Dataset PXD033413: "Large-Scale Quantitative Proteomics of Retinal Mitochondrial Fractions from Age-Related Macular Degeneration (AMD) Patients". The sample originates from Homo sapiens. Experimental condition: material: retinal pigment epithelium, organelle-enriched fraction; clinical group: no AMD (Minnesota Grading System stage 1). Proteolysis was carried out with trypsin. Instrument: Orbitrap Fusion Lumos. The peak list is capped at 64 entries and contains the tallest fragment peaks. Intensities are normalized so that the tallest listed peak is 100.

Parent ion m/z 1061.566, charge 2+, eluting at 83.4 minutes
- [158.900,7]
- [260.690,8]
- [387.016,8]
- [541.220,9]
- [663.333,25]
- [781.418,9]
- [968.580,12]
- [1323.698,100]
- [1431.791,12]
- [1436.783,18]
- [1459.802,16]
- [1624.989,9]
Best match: VSSQGNLIPARPAPAPPLYSS
ID confidence: tentative
Observed mass: 2121.117 Da
Fragment annotation: 663.333 = y6, 781.418 = b8-H2O, 1323.698 = y13, 1436.783 = y14, 1459.802 = b15